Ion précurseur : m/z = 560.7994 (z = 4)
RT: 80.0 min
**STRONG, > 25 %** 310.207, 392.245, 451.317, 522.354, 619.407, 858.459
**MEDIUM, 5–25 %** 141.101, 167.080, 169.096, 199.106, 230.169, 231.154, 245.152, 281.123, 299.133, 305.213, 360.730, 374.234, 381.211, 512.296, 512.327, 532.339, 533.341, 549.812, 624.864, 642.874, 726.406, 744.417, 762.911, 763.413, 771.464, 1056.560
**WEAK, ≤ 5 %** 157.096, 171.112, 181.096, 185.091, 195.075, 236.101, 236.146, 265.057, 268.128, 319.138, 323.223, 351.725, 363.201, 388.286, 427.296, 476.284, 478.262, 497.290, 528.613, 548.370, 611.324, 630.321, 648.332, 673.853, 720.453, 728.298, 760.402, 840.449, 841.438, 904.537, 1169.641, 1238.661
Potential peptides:
1. (tmtpro)-SPAPSNPTLS(ph)PSTPAK(tmtpro) (prob. 0.98)
Share of listed intensity explained: 73% | Backbone bonds with an ion: 10 of 15 | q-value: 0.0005 | Observed mass: 2239.168 Da
Fragment assignments: 141.101 internal-PA-CO, 157.096 internal-PS-CO, 167.080 internal-PS-H2O, 169.096 internal-PA, 171.112 internal-PT-CO, 181.096 internal-PT-H2O, 185.091 internal-PS, 199.106 internal-PT, 265.057 internal-S(ph)P, 281.123 internal-PSN-H2O, 299.133 internal-PSN, 305.213 whole tag, 310.207 y3++, 351.725 y4-H2O++, 360.730 y4++, 392.245 b1+, 451.317 y1+, 522.354 y2+, 532.339 a3+, 619.407 y3+, 642.874 y10-H3PO4++, 720.453 y4+, 726.406 b5-H2O+, 744.417 b5+, 840.449 b6-H2O+, 841.438 b6-NH3+, 858.459 b6+, 904.537 y6+, 1056.560 b8+, 1169.641 b9+, 1238.661 b10-H3PO4+

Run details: The sample: fraction: 6. The proteins had been digested by trypsin. The method of fragmentation was HCD.